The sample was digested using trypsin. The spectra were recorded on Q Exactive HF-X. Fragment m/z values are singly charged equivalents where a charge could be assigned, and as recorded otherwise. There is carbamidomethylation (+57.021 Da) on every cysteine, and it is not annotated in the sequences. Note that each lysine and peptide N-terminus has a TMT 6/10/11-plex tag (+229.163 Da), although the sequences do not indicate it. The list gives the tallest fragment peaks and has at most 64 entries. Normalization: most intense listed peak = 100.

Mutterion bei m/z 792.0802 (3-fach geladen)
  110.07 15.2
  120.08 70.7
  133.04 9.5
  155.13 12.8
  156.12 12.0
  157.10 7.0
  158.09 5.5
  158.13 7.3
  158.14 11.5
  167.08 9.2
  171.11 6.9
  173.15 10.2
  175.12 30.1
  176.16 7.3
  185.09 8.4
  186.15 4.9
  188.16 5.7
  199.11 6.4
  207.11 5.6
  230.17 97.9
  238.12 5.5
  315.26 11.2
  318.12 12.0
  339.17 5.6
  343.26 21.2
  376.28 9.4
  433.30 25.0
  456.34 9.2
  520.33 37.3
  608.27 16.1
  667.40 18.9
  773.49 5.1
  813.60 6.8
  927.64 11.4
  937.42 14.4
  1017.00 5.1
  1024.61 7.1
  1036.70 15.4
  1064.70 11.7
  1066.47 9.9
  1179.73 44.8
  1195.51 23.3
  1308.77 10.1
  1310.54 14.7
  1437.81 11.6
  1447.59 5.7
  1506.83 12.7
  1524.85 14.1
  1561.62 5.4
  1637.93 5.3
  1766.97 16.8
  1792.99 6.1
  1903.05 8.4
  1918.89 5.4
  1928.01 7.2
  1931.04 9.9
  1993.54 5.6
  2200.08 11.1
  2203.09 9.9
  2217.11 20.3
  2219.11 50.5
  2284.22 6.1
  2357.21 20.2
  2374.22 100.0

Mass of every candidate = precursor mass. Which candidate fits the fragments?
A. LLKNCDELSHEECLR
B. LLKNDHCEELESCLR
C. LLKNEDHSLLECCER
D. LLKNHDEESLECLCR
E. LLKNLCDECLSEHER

D, that is, LLKNHDEESLECLCR.

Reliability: secure, 99%
Ion assignments: {"immonium H": 110.07, "immonium C(cam)": 133.04, "y1-NH3": 158.09, "y1": 175.12, "tag ion": 230.17, "a1": 315.26, "y2-NH3": 318.12, "b1": 343.26, "b2": 456.34, "y4": 608.27, "b3": 813.60, "b4": 927.64, "y7": 937.42, "a5": 1036.70, "b5": 1064.70, "y8": 1066.47, "b6": 1179.73, "y9": 1195.51, "b7": 1308.77, "y10": 1310.54, "b8": 1437.81, "y11": 1447.59, "b9-H2O": 1506.83, "b9": 1524.85, "b10": 1637.93, "b11": 1766.97, "y13": 1918.89, "precursor": 2374.22}